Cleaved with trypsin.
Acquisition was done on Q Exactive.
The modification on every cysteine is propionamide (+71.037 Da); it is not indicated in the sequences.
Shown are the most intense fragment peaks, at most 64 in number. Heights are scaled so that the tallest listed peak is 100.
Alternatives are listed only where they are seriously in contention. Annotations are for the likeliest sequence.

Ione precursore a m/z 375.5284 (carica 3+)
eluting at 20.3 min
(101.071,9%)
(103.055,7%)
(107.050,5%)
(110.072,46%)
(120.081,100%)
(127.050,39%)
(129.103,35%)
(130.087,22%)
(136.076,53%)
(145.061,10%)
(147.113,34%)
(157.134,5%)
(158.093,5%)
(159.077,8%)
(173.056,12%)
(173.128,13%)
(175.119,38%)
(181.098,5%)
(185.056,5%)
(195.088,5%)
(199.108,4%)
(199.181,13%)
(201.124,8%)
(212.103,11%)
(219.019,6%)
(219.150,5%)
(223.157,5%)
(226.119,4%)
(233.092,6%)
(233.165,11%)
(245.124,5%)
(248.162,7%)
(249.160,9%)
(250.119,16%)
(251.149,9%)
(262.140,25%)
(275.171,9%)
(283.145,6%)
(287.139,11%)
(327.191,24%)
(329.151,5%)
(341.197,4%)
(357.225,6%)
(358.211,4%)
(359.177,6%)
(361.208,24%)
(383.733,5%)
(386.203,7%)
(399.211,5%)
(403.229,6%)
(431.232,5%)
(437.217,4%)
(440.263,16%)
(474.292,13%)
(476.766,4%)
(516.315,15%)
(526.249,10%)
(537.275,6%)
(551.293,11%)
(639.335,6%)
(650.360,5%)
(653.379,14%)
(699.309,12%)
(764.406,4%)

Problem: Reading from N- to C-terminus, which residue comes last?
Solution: It is lysine (K).

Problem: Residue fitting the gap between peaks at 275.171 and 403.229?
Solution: The difference is 128.058, which corresponds to glutamine (Q), residue mass 128.059.

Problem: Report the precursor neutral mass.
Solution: From (m/z − 1.00728) × 3 we get 1123.563 Da.

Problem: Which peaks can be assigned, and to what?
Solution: 147.113 y1 +K | 275.171 y3 +GA | 403.229 y4 +Q | 516.315 y5 +L | 653.379 y6 +H | 327.191 y6++ | 383.733 y7++ +L | 476.766 y9++ +DA | 173.056 b2 +GD | 129.103 y1-H2O | 130.087 y1-NH3 | 201.124 y2-NH3 | 386.203 y4-NH3 | 145.061 a2 | 437.217 int. DALH | 101.071 Imm-Q | 110.072 Imm-H

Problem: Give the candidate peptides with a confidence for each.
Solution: GDDALHLQGAK, probability 99%

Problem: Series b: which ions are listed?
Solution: b2.